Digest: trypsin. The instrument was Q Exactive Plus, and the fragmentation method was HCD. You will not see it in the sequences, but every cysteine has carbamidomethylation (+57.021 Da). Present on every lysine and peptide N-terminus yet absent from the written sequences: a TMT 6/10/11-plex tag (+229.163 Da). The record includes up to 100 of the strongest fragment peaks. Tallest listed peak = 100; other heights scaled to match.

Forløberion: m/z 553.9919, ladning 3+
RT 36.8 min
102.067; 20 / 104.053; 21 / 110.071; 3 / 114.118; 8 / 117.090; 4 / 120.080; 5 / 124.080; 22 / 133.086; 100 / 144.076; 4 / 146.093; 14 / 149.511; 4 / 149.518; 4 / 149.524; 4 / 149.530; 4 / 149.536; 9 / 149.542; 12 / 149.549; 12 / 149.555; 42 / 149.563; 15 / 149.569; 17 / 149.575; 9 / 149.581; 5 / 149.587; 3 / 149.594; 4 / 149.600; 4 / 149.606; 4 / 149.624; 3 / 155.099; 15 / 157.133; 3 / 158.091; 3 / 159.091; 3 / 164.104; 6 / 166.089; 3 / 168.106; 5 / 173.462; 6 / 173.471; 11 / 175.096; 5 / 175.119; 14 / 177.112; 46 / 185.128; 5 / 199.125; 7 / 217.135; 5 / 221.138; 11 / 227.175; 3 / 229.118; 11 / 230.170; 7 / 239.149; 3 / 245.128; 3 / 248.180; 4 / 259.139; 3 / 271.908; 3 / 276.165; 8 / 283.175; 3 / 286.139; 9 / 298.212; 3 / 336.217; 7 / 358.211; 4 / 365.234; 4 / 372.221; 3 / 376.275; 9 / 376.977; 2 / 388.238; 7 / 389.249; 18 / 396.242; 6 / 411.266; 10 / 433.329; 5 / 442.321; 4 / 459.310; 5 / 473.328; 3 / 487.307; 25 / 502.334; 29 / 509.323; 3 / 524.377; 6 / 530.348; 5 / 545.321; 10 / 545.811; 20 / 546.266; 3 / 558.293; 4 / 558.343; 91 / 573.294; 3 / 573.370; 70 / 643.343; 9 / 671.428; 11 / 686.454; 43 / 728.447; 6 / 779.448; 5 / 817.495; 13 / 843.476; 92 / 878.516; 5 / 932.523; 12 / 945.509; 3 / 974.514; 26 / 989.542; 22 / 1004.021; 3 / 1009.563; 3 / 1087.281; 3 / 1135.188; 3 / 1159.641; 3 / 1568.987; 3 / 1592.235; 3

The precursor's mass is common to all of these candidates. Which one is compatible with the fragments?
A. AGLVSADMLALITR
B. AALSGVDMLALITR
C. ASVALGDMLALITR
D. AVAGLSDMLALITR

C
Matched b and y ions: 11 for A, 11 for B, 16 for C and 11 for D.

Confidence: 0.99
Ions assigned: 104.053 imm. M | 157.133 int AL-CO | 158.091 y1-NH3 | 175.119 y1 | 185.128 int AL | 227.175 int LI | 230.170 tag ion | 259.139 y2-NH3 | 276.165 y2 | 286.139 int LGD | 298.212 int LAL | 372.221 y3-NH3 | 388.238 b2 | 389.249 y3 | 459.310 a3 | 487.307 b3 | 502.334 y4 | 530.348 a4 | 558.343 b4 | 573.370 y5 | 671.428 b5 | 686.454 y6 | 728.447 b6 | 817.495 y7 | 843.476 b7 | 932.523 y8 | 974.514 b8 | 989.542 y9